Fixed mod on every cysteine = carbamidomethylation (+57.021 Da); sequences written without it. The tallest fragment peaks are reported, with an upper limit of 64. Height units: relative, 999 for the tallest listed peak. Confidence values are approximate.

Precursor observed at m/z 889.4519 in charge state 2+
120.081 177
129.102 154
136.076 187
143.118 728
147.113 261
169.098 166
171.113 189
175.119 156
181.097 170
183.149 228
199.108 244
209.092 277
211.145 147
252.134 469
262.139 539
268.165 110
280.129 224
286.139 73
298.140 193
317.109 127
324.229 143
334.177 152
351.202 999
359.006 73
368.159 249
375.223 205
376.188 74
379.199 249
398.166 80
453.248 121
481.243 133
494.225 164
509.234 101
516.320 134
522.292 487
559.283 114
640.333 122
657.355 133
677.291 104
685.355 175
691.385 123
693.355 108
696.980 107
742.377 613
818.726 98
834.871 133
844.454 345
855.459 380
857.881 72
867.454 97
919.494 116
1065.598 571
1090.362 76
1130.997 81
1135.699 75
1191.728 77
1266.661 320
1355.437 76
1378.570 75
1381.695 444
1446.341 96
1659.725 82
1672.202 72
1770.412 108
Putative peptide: Q(deam)PAVDGGSPILGYFIDK (99%)
Bond coverage: 11 of 16; Taxon: Homo sapiens; Precursor neutral mass: 1776.889 Da
Peaks accounted for:
147.113	y1
262.139	y2
375.223	y3
522.292	y4
685.355	y5
742.377	y6
855.459	y7
1065.598	y9
1266.661	y12
1381.695	y13
298.140	b3
129.102	y1-H2O
209.092	b2-H2O
280.129	b3-H2O
379.199	b4-H2O
494.225	b5-H2O
199.108	a2
143.118	internal AV-CO
169.098	internal PA
171.113	internal AV
183.149	internal PI-CO
211.145	internal PI
268.165	internal PAV
286.139	internal AVD
317.109	internal DGGS
324.229	internal PIL
334.177	internal LGY
368.159	internal GYF
376.188	internal FID
481.243	internal LGYF
691.385	internal PILGYF
120.081	F immonium
136.076	Y immonium

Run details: Derived from Homo sapiens. The proteins were cleaved with trypsin. For these spectra the fragmentation method was HCD.